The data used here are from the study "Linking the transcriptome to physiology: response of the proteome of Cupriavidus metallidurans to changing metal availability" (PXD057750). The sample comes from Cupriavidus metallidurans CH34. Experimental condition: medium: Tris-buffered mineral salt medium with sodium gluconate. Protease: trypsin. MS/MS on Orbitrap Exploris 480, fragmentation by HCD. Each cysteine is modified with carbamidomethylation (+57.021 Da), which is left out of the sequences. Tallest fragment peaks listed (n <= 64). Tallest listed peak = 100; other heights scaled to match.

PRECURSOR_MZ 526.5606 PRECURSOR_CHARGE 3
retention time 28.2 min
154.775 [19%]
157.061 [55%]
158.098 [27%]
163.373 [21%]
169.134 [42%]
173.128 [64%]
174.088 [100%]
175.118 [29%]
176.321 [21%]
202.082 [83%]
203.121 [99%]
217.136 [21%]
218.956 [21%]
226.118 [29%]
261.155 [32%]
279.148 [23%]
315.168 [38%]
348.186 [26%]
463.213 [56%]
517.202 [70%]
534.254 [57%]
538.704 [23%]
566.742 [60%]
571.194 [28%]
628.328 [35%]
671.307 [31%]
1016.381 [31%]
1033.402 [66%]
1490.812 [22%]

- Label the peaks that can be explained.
  a2 174.088, b2 202.082, y2 261.155, b3 315.168, y3 348.186, y4 463.213, y9(2+) 517.202, y5 534.254, y10(2+) 566.742, y6 671.307, y9-17 1016.381, y9 1033.402

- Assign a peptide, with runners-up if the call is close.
  1) NSLMVDCSHAN(deam)SNK | 95%